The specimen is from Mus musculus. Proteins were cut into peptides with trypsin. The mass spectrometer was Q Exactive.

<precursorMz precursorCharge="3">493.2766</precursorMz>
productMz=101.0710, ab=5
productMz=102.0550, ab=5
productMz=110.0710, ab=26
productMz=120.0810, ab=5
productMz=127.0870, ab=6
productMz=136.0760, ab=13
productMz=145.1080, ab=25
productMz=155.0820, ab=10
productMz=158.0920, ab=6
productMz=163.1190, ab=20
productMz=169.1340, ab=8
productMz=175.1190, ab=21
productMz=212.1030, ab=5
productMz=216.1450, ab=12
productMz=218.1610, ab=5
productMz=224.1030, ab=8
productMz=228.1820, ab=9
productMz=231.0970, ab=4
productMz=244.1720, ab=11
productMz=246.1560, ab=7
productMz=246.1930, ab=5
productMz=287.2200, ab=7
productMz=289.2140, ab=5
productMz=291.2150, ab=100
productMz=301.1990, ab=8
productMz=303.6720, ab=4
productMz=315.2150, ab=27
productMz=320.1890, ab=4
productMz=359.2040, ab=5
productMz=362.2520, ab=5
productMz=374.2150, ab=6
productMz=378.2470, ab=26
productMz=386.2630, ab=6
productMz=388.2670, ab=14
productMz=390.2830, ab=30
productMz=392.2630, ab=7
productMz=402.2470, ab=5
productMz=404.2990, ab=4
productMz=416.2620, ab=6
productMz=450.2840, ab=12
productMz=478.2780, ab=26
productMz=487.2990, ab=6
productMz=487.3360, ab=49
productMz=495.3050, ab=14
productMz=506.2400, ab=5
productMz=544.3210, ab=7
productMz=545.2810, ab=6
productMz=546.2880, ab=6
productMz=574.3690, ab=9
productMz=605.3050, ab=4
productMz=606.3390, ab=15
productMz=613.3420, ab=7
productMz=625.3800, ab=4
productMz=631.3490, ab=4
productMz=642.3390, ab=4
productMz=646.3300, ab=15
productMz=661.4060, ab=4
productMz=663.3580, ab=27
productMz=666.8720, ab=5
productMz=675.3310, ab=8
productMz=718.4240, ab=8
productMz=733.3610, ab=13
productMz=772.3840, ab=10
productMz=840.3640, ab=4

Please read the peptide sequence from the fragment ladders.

For the precursor at m/z 493.2766 in charge state 3+, the neutral mass is 1476.808 Da.

y series read C-terminus first; origin at water plus a proton (19.018):
y1 291.2150: +272.1972 = K(+144.10)
y2 390.2830: +99.0680 = V
y3 487.3360: +97.0530 = P
y4 574.3690: +87.0330 = S
y5 661.4060: +87.0370 = S
y6 718.4240: +57.0180 = G
MH+ - last y ion: 759.39 = a gap, not read here

b ladder, starting at 1.007 for a proton, read from the N-terminus:
b1 216.1450: +215.1377 = A with the terminal +144.10
b2 315.2150: +99.0700 = V
b3 478.2780: +163.0630 = Y
b4 606.3390: +128.0610 = Q
b5 663.3580: +57.0190 = G

b 663.3580 plus y 718.4240 differs from the neutral mass plus two protons by 97.04 = P

Record: peptide (+144.10)-AVYQGPGSSPVK(+144.10), matched; mass 1476.818 Da, calculated.

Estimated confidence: probable
Identified fragments:
101.0710 Q immonium
127.0870 internal GP-CO
136.0760 Y immonium
145.1080 tag ion
155.0820 internal GP
212.1030 internal GPG
216.1450 b1
244.1720 y3^2
287.2200 a2
291.2150 y1
315.2150 b2
390.2830 y2
450.2840 a3
478.2780 b3
487.3360 y3
574.3690 y4
606.3390 b4
646.3300 b5-NH3
661.4060 y5
663.3580 b5
718.4240 y6